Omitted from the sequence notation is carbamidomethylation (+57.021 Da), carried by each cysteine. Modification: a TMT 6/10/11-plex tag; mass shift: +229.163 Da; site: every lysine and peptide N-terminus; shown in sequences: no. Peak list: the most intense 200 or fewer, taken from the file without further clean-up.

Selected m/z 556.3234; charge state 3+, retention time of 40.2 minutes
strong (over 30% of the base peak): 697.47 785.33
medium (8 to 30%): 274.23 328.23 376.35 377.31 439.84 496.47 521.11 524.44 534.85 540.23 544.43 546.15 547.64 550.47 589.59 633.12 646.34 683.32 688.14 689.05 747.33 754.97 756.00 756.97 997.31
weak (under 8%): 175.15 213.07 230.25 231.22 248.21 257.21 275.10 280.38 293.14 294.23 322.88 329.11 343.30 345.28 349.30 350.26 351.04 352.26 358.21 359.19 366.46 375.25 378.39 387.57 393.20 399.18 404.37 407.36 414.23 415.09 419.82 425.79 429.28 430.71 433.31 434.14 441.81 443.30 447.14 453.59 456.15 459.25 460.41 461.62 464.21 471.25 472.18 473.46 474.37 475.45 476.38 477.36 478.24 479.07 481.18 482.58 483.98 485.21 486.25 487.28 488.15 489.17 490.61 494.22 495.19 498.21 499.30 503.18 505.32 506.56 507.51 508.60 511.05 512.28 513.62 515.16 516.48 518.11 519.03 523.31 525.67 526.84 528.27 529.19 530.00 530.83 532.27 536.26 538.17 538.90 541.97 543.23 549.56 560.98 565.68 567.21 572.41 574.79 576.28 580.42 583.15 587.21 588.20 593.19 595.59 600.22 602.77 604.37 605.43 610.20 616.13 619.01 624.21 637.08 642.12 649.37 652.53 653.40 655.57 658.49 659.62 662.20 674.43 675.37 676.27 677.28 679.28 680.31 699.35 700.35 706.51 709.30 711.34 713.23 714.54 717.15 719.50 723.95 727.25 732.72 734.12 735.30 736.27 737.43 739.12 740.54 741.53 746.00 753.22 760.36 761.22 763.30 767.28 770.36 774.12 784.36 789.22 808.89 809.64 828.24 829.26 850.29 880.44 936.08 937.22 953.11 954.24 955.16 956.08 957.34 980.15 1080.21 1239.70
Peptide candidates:
#1 KGSFLEGSEVR | secure
PTMs: only the fixed ones | Chemical formula: C68[13C]8H125N17[15N]2O22 | Calculated monoisotopic mass: 1665.9456 Da | Mass error: +1.7 ppm | Backbone bonds with an ion: 8 of 10 | Protein: Eukaryotic translation initiation factor 2D (EIF2D, P41214) | Position in protein: 402-412 | Precursor neutral mass: 1665.948 Da | Order not fixed by the main ion series: K1-G2, S3-F4
Fragment matches:
697.47 b9(2+)
274.23 y2
589.59 b7(2+)
633.12 b8(2+)
747.33 b10(2+)
496.47 b5(2+)
439.84 b4(2+)
550.47 prec-H2O(3+)
560.98 b6(2+)
676.27 y6
175.15 y1
512.28 y9(2+)
677.28 y6 M+1

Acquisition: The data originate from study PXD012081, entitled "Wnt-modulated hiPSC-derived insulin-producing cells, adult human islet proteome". Sampled organism(s): Homo sapiens. Recorded for this sample: run type: fraction series; material: hiPSC-derived pancreatic endocrine cells and adult pancreatic islets (mixed in TMT pool); extract: basic pH reversed-phase peptide fraction. The peptides result from digestion with trypsin. Tandem mass spectra were obtained on Orbitrap Fusion by means of CID fragmentation. MS2 resolution: low (0.5 m/z tolerance).